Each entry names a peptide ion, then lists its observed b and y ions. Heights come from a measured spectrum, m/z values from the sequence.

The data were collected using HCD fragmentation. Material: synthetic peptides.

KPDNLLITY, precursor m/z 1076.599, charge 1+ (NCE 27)
226.155 = 3 "b2"
341.182 = 5 "b3"
455.225 = 4 "b4"
568.309 = 25 "b5"
681.393 = 62 "b6"
736.424 = 2 "y6"
794.477 = 100 "b7"
895.525 = 35 "b8"
948.504 = 4 "y8"

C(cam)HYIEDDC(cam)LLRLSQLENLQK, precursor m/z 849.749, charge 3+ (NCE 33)
147.113 = 18 "y1"
275.171 = 14 "y2"
298.097 = 100 "b2"
388.255 = 7 "y3"
461.160 = 49 "b3"
502.298 = 8 "y4"
574.244 = 7 "b4"
807.953 = 8 "y13^2"
838.382 = 9 "b13^2"
865.467 = 7 "y14^2"
902.411 = 12 "b14^2"
922.980 = 4 "y15^2"
958.953 = 8 "b15^2"
987.502 = 20 "y16^2"
1023.475 = 10 "b16^2"
1044.044 = 24 "y17^2"
1080.496 = 15 "b17^2"
1125.575 = 37 "y18^2"

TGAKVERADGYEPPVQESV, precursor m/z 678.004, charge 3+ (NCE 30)
118.086 = 14 "y1"
159.076 = 2 "b2"
205.118 = 38 "y2"
230.114 = 6 "b3"
334.161 = 6 "y3"
358.208 = 1 "b4"
457.277 = 3 "b5"
462.219 = 6 "y4"
464.746 = 2 "b9^2"
561.288 = 3 "y5"
574.788 = 8 "b11^2"
639.310 = 100 "b12^2"
658.341 = 1 "y6"
687.836 = 79 "b13^2"
736.362 = 26 "b14^2"
742.421 = 1 "b7"
755.393 = 15 "y7"
785.897 = 83 "b15^2"
849.926 = 34 "b16^2"
914.447 = 14 "b17^2"
928.485 = 4 "b9"
957.963 = 3 "b18^2"
1148.569 = 4 "b11"
1277.612 = 33 "b12"
1374.665 = 1 "b13"

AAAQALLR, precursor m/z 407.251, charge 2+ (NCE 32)
143.081 = 66 "b2"
175.119 = 76 "y1"
214.119 = 11 "b3"
288.203 = 23 "y2"
342.177 = 3 "b4"
401.287 = 24 "y3"
472.324 = 100 "y4"
600.383 = 56 "y5"
671.420 = 80 "y6"
742.457 = 16 "y7"

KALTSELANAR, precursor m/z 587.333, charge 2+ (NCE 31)
175.119 = 35 "y1"
200.139 = 35 "b2"
246.156 = 4 "y2"
313.223 = 30 "b3"
360.199 = 9 "y3"
414.271 = 13 "b4"
431.236 = 26 "y4"
500.277 = 13 "b10^2"
523.285 = 2 "y10^2"
544.320 = 63 "y5"
630.346 = 11 "b6"
673.363 = 26 "y6"
760.395 = 83 "y7"
861.442 = 100 "y8"
974.527 = 87 "y9"
1045.564 = 74 "y10"

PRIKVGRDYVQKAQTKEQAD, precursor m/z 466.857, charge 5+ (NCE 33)
127.584 = 2 "b2^2"
134.045 = 100 "y1"
205.082 = 34 "y2"
248.174 = 26 "b4^2"
254.161 = 51 "b2"
297.708 = 14 "b5^2"
308.191 = 25 "b8^3"
333.140 = 3 "y3"
362.545 = 8 "b9^3"
367.245 = 9 "b3"
395.568 = 11 "b10^3"
438.254 = 25 "b11^3"
461.783 = 29 "b8^2"
480.953 = 6 "b12^3"
495.340 = 29 "b4"
504.632 = 22 "b13^3"
509.762 = 14 "y9^2"
543.314 = 47 "b9^2"
547.318 = 8 "b14^3"
573.791 = 3 "y10^2"
579.624 = 6 "y15^3"
581.000 = 38 "b15^3"
590.278 = 6 "y5"
592.849 = 53 "b10^2"
623.699 = 15 "b16^3"
656.878 = 57 "b11^2"
666.713 = 9 "b17^3"
691.326 = 9 "y6"
720.925 = 18 "b12^2"
756.444 = 6 "b13^2"
820.473 = 6 "b14^2"
870.997 = 4 "b15^2"
890.421 = 3 "y8"
1018.516 = 3 "y9"

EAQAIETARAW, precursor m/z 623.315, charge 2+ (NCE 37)
201.087 = 6 "b2"
205.097 = 8 "y1"
276.134 = 5 "y2"
329.146 = 23 "b3"
400.183 = 11 "b4"
432.235 = 7 "y3"
503.272 = 14 "y4"
604.320 = 47 "y5"
733.363 = 100 "y6"
846.447 = 65 "y7"
917.484 = 64 "y8"
970.495 = 2 "b9"
1045.542 = 9 "y9"

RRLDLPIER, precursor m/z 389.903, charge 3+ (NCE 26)
157.108 = 2 "b2^2"
175.119 = 12 "y1"
257.653 = 11 "y4^2"
271.164 = 100 "b4^2"
304.162 = 2 "y2"
327.706 = 11 "b5^2"
376.232 = 4 "b6^2"
417.246 = 5 "y3"
432.774 = 8 "b7^2"
497.296 = 21 "b8^2"
506.301 = 6 "y8^2"
514.298 = 27 "y4"
541.320 = 1 "b4"
627.382 = 36 "y5"

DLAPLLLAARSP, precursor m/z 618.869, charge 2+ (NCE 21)
116.071 = 6 "y1"
203.103 = 12 "y2"
229.118 = 15 "b2"
300.155 = 19 "b3"
359.204 = 6 "y3"
397.208 = 2 "b4"
430.241 = 10 "y4"
469.295 = 100 "y9^2"
501.278 = 18 "y5"
504.814 = 19 "y10^2"
510.292 = 4 "b5"
517.821 = 4 "b10^2"
561.338 = 4 "b11^2"
614.362 = 17 "y6"
623.376 = 10 "b6"
727.446 = 7 "y7"
736.460 = 8 "b7"
807.497 = 5 "b8"
840.530 = 2 "y8"
878.535 = 2 "b9"
937.583 = 26 "y9"
1008.620 = 3 "y10"
1034.636 = 9 "b10"
1121.668 = 6 "b11"

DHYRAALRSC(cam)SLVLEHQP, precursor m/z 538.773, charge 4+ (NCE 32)
116.071 = 99 "y1"
215.103 = 2 "b5^3"
244.129 = 12 "y2"
253.093 = 52 "b2"
286.632 = 10 "b4^2"
312.161 = 13 "y5^2"
322.151 = 3 "b5^2"
357.670 = 4 "b6^2"
361.695 = 2 "y6^2"
381.188 = 23 "y3"
410.865 = 13 "b10^3"
416.156 = 2 "b3"
439.875 = 52 "b11^3"
477.570 = 22 "b12^3"
480.254 = 6 "y12^3"
510.593 = 12 "b13^3"
535.778 = 2 "b9^2"
548.288 = 3 "b14^3"
591.302 = 5 "b15^3"
615.793 = 10 "b10^2"
623.315 = 30 "y5"
634.000 = 8 "y16^3"
636.988 = 41 "b16^3"
659.309 = 85 "b11^2"
679.686 = 12 "y17^3"
715.852 = 100 "b12^2"
722.383 = 12 "y6"
765.386 = 85 "b13^2"
821.928 = 44 "b14^2"
886.449 = 91 "b15^2"
954.979 = 4 "b16^2"

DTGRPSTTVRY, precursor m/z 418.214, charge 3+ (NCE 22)
217.082 = 8 "b2"
269.653 = 2 "y4^2"
338.182 = 1 "y2"
430.204 = 1 "b4"
437.251 = 6 "y3"
518.780 = 100 "y9^2"
538.298 = 8 "y4"
569.304 = 9 "y10^2"
639.346 = 2 "y5"
823.431 = 1 "y7"

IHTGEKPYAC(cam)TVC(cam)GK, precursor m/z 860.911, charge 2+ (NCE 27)
204.134 = 21 "y2"
251.150 = 83 "b2"
352.198 = 35 "b3"
364.165 = 71 "y3"
538.262 = 39 "b5"
666.357 = 65 "b6"
679.332 = 30 "b12^2"
735.839 = 100 "y13^2"
795.349 = 25 "y7"
804.369 = 55 "y14^2"
1055.465 = 86 "y9"
1183.560 = 33 "y10"
1357.657 = 42 "b12"
1369.624 = 45 "y12"
1470.672 = 67 "y13"